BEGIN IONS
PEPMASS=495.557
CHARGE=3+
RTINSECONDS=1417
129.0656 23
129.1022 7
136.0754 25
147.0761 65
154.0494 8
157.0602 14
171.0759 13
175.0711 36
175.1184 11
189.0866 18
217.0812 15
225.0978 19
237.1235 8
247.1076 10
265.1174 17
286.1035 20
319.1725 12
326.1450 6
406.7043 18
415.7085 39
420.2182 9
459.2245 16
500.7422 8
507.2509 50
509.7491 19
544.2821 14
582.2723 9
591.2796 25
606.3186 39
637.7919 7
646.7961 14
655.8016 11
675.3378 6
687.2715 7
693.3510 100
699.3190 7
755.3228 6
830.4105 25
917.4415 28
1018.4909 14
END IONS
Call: SSEYTSHSVSTSGR
Estimated probability: 99%
Modifications: none
Molecular formula: C59H93N19O26
Calculated mass: 1483.6539 Da
Bond coverage: 12 of 13
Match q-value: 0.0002
Neutral mass: 1483.649 Da
Cleavage: one end was not made by the enzyme
Order not fixed by the main ion series: S12-G13
Ion assignments:
175.12	y(1) +R
319.17	y(3) +SG
420.22	y(4) +T
507.25	y(5) +S
606.32	y(6) +V
693.35	y(7) +S
830.41	y(8) +H
415.71	y(8)^2+
917.44	y(9) +S
459.22	y(9)^2+
1018.49	y(10) +T
509.75	y(10)^2+
591.28	y(11)^2+ +Y
655.80	y(12)^2+ +E
699.32	y(13)^2+ +S
175.07	b(2) +SS
675.34	y(7)-H2O
406.70	y(8)-H2O^2+
500.74	y(10)-H2O^2+
582.27	y(11)-H2O^2+
646.80	y(12)-H2O^2+
157.06	b(2)-H2O
286.10	b(3)-H2O
147.08	a(2)
171.08	internal TS-H2O
189.09	internal TS
217.08	internal SE
225.10	internal SH
237.12	internal YT-CO
247.11	internal YT-H2O
265.12	internal YT
326.15	internal TSH
136.08	Imm-Y

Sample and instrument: This sample is of Marchantia polymorpha origin. Proteolysis was carried out with trypsin. Run on Orbitrap Exploris 480, fragmented with HCD.